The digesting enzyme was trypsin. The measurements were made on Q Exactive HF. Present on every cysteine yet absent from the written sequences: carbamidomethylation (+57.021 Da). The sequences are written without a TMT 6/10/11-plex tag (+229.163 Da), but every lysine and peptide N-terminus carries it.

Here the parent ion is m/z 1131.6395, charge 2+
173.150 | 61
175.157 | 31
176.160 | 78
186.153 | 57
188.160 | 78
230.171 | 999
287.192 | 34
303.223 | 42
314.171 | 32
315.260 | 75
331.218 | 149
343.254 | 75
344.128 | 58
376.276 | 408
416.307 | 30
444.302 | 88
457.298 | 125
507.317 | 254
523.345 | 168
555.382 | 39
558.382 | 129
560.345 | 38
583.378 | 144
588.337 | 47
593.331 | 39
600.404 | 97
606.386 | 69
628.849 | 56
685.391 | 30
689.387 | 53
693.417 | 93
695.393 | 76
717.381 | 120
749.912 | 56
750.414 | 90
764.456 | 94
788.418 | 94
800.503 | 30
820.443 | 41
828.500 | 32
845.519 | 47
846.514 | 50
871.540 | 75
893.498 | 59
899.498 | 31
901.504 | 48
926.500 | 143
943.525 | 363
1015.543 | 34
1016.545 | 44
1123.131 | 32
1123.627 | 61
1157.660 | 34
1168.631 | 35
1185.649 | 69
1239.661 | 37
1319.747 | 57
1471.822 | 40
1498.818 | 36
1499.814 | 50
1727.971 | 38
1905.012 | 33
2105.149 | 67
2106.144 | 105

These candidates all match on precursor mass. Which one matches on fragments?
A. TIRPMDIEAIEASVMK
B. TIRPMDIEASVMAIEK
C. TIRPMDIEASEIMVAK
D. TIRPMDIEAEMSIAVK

Choice A, TIRPMDIEAIEASVMK. Counting the matched b and y ions gives 18 for A, 10 for B, 10 for C and 10 for D.

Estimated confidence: secure
Labelled peaks:
- intact tag, 230.17
- a1, 303.22
- internal IEA, 314.17
- b1, 331.22
- internal PMD, 344.13
- y1, 376.28
- a2, 416.31
- b2, 444.30
- y2, 507.32
- b3-NH3, 583.38
- b8 2+, 593.33
- b3, 600.40
- y3, 606.39
- b9 2+, 628.85
- b10 2+, 685.39
- y4, 693.42
- b11 2+, 749.91
- b11 2+ 13C, 750.41
- y5, 764.46
- a5, 800.50
- b5, 828.50
- y6, 893.50
- b6-NH3, 926.50
- b6, 943.53
- prec-NH3 2+, 1123.13
- prec-NH3 2+ 13C, 1123.63
- a8, 1157.66
- b8-NH3, 1168.63
- b8, 1185.65
- b9-NH3, 1239.66
- y10, 1319.75
- b11, 1498.82
- b11 13C, 1499.81
Probably mixed in: LNMEAINYMAADGDFK (2+, m/z 1131.08): b2 457.30, y2 523.35, b3 588.34, y4 695.39, b4 717.38, b5 788.42, b6 901.50, b7 1015.54